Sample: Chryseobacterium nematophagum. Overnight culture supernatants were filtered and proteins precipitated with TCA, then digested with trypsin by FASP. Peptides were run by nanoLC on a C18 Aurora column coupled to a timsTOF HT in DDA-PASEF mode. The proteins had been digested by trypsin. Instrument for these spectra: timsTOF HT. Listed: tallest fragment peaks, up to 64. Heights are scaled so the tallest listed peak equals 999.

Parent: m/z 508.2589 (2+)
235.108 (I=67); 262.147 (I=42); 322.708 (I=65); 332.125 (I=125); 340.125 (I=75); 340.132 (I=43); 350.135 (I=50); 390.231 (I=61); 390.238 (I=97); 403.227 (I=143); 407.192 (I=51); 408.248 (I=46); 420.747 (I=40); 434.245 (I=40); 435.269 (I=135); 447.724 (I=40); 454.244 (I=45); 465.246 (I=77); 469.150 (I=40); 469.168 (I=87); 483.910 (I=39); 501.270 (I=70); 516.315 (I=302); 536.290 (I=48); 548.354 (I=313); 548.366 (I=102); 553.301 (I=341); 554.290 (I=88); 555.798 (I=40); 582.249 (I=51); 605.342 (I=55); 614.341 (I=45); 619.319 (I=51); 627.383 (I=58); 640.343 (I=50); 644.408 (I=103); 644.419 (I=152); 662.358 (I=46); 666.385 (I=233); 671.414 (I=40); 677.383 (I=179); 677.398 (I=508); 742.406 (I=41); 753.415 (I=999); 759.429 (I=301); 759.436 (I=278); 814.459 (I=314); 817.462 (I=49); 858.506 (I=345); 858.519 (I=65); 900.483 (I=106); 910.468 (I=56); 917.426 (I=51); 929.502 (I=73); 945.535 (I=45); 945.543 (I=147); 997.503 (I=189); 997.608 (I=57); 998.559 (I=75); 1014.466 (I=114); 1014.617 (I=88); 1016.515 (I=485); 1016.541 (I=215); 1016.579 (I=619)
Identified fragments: y6 (753.415); y4 (553.301); y5 (666.385); b3-18 (332.125); y7 (900.483); y3 (390.238); a2 (235.108); internal YKD (407.192); b3 (350.135)
Putative peptide: DFSIYKDK (99%)
Modifications: none
Calculated monoisotopic mass: 1014.5022 Da
Error: +1.0 ppm
Explained intensity: 23%
Bond coverage: 5 of 7
Observed mass: 1014.503 Da